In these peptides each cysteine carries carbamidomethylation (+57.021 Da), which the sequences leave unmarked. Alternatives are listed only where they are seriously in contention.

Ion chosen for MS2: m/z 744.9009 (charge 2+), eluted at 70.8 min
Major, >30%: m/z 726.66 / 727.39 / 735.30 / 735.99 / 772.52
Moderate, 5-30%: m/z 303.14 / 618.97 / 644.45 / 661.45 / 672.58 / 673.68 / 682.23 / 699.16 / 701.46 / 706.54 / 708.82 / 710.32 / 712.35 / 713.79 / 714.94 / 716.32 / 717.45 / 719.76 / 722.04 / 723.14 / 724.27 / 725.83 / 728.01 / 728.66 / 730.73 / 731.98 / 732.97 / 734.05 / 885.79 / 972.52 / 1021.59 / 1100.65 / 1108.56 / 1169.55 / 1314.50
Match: QFIQSIQNQVQR
Probability correct: 99%
PTMs: none
Chemical formula: C64H105N21O20
Theoretical neutral mass: 1487.7845 Da
Mass error: +1.9 ppm
Matched intensity: 33%
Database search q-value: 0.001
Organism: Saccharomyces cerevisiae
Observed mass: 1487.787 Da
Peak annotations: {"303.14": "y2", "644.45": "y5", "772.52": "y6", "885.79": "y7", "972.52": "y8", "1100.65": "y9", "1314.50": "b11", "699.16": "b6-H2O", "1169.55": "b10-NH3", "735.99": "parent-H2O^2"}

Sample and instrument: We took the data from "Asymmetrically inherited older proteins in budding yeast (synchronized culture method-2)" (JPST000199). Species sampled: Saccharomyces cerevisiae. The sample: run type: fraction series; material: daughter cells; time: one synchronized cell cycle from virgin G1 cells; fraction: 21. Proteins were digested with trypsin. Note that the instrument was LTQ Orbitrap. Fragment tolerance: 0.5 m/z.